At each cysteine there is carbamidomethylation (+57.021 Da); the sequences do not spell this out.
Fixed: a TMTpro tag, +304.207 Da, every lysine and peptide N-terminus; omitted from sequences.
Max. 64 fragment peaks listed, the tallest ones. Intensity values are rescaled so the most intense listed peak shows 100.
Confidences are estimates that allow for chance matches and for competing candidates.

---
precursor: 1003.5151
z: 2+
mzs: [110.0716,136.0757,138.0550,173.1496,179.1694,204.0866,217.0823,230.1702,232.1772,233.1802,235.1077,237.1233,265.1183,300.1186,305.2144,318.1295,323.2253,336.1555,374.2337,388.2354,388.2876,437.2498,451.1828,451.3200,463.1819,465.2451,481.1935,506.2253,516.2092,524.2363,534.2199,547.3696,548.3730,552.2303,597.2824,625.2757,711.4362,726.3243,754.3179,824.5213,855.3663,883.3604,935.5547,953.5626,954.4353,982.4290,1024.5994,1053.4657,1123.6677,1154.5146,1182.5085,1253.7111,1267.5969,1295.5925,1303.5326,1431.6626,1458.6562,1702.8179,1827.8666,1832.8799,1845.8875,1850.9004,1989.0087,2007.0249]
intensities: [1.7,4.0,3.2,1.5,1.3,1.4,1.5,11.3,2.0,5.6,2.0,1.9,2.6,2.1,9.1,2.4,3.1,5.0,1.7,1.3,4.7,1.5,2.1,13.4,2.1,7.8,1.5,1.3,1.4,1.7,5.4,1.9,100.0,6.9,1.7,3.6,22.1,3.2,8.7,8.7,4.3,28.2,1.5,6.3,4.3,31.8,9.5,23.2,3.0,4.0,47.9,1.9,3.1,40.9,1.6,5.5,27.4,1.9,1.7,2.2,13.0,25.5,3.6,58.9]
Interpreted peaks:
451.3200  y1 +K
548.3730  y2 +P
711.4362  y3 +Y
824.5213  y4 +L
953.5626  y5 +E
1024.5994  y6 +A
1123.6677  y7 +V
465.2451  b1 +C
625.2757  b2 +C
754.3179  b3 +E
883.3604  b4 +E
982.4290  b5 +V
1053.4657  b6 +A
1182.5085  b7 +E
1295.5925  b8 +L
1458.6562  b9 +Y
935.5547  y5-H2O
437.2498  a1
597.2824  a2
726.3243  a3
855.3663  a4
954.4353  a5
1154.5146  a7
1267.5969  a8
136.0757  immonium Y
305.2144  intact tag
Candidate peptides:
  CCEEVAELYPK: 0.99
Modified residues: only the fixed ones
Monoisotopic mass: 2005.0146 Da
Mass error: +0.5 ppm
Explained intensity: 68%
Taxon: Python bivittatus
Measured neutral mass: 2005.016 Da

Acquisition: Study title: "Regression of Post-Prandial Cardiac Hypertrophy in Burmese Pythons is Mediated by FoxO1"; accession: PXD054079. The biological source of the sample is Python bivittatus. Conditions of this sample: material: heart ventricle tissue; mixed: pooled feeding timepoints (TMT multiplex). The digesting enzyme was trypsin. MS used: Q Exactive HF-X. Where isotope peaks gave a fragment's charge, it was converted to its singly charged m/z.